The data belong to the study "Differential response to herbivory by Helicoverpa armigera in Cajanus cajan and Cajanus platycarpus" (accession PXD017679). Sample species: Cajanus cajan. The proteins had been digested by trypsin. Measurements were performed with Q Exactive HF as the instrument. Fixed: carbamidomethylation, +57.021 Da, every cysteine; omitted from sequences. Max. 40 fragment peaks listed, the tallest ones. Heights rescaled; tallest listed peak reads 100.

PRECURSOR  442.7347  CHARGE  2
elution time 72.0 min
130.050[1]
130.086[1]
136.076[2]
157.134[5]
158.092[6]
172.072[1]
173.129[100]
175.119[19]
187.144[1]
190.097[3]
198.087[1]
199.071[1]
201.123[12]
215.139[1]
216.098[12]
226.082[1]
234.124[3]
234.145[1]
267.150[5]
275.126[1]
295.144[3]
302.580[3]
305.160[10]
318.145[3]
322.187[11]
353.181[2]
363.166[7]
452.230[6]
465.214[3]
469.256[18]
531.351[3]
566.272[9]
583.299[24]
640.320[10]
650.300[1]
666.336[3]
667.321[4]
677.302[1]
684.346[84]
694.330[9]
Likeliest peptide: SLTNFFR - 0.99
Modified residues: none
Chemical formula: C41H61N11O11
Error: -0.4 ppm
Share of listed intensity explained: 86%
Observed mass: 883.455 Da
Residues whose order the peaks leave open: S1-L2
Peak labels: y1-NH3 = 158.092 | a2 = 173.129 | y1 = 175.119 | internal-LT-CO = 187.144 | internal-TN-H2O = 198.087 | b2 = 201.123 | internal-LT = 215.139 | internal-TN = 216.098 | internal-FF-CO = 267.150 | internal-FF = 295.144 | y2-NH3 = 305.160 | y2 = 322.187 | internal-TNF = 363.166 | y3-NH3 = 452.230 | y3 = 469.256 | y4-NH3 = 566.272 | y4 = 583.299 | y5-H2O = 666.336 | y5-NH3 = 667.321 | y5 = 684.346